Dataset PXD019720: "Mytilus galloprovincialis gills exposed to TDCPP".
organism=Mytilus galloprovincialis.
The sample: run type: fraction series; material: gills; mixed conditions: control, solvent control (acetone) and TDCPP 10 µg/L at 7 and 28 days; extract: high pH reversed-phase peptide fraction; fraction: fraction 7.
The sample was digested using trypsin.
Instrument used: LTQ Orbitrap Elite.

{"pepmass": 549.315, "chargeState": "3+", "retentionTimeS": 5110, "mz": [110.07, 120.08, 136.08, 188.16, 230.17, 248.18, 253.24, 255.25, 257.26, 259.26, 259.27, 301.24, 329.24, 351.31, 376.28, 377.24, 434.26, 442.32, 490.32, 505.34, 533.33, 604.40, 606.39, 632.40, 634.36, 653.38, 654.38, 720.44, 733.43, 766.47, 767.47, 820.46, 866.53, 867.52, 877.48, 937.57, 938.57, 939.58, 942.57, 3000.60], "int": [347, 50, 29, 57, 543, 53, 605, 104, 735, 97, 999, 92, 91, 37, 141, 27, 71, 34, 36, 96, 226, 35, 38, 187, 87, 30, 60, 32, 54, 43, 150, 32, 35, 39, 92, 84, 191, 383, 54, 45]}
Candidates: {"[+229.1629]-FGVVHGSVEEK[+229.1629]": 0.99}
Molecular formula: C69[13C]8H122N16[15N]2O21; Calculated monoisotopic mass: 1644.9241 Da; Source protein: Coactosin-like protein (MGAL_10B065648, A0A8B6FSW2); Measured neutral mass: 1644.923 Da; Order taken from the database: none
Assignments: 376.28 is y(1), 634.36 is y(3), 733.43 is y(4), 820.46 is y(5), 877.48 is y(6), 377.24 is b(1), 434.26 is b(2), 533.33 is b(3), 632.40 is b(4), 505.34 is a(3), 604.40 is a(4), 110.07 is imm. H, 120.08 is imm. F, 230.17 is tag ion